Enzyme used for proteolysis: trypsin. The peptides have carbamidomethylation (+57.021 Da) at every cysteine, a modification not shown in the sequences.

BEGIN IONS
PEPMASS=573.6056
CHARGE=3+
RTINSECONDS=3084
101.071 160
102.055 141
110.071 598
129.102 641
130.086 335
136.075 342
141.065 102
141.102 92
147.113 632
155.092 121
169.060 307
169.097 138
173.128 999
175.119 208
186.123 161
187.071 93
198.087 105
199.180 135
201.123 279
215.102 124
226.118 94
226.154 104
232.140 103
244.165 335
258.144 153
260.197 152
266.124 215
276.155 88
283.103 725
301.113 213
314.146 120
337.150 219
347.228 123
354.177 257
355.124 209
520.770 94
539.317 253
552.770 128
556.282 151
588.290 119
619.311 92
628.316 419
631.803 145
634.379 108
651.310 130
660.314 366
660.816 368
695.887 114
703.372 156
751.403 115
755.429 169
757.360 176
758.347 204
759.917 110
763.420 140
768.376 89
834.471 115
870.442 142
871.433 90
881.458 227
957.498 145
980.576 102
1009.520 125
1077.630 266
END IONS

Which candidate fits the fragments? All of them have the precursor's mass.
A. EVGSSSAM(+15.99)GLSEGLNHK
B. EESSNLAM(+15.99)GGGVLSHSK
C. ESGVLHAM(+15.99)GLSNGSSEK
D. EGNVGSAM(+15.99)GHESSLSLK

D

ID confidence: confident
Ion assignments: a1 102.055, H immonium 110.071, y1-H2O 129.102, y1-NH3 130.086, y1 147.113, b2-H2O 169.060, b2 187.071, y2 260.197, b3-H2O 283.103, b3 301.113, y3 347.228, y10-CH4SO^2 520.770, y10^2 552.770, y11^2 588.290, y13-CH4SO^2 628.316, y12^2 631.803, y6 634.379, y13-H2O^2 651.310, y13^2 660.314, y13^2 iso1 660.816, y7 763.420, y9 957.498